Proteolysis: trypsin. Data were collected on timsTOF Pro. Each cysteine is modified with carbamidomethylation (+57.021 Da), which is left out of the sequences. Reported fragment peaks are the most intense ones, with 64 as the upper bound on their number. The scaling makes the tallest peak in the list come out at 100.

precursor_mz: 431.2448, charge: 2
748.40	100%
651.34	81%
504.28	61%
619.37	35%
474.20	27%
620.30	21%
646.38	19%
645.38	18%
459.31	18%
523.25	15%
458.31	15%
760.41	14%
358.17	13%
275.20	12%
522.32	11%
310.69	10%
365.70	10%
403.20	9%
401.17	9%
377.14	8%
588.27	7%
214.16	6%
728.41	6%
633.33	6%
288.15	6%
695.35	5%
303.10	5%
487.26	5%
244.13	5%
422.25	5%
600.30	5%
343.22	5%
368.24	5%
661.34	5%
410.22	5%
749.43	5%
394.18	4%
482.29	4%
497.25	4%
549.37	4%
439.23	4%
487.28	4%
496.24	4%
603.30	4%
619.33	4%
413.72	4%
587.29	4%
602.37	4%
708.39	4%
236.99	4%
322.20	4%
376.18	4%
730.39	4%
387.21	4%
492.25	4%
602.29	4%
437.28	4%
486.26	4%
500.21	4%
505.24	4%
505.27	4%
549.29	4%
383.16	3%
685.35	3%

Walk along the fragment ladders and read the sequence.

The precursor m/z of 431.2448 at charge 2+ translates to a neutral mass of 860.475 Da.

y ions in order from the C-terminus, measured from water plus a proton (19.018):
y2 275.20: +256.18 = maybe K + K
y 504.28: +229.08 = possibly D + N (order not shown)
y 651.34: +147.06 = F
y 748.40: +97.06 = P
Intact peptide (MH+) less the final y ion: 113.08 = L/I

That gives LPF[229.08][256.18]; these steps do not settle the rest. Read L as L or I.

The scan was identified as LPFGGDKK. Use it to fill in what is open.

Gap 229.08 -> GGD (229.070)
Gap 256.18 -> KK (256.190)
Total: 860.476 Da calculated, 860.475 Da from the precursor.

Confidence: fairly high
Annotated peaks: 244.13: y5-NH3++, 275.20: y2, 365.70: y7-H2O++, 377.14: internal FGGD, 422.25: parent-H2O++, 474.20: internal PFGGD, 487.26: y5-NH3, 504.28: y5, 587.29: b6, 633.33: y6-H2O, 651.34: y6, 730.39: y7-H2O, 748.40: y7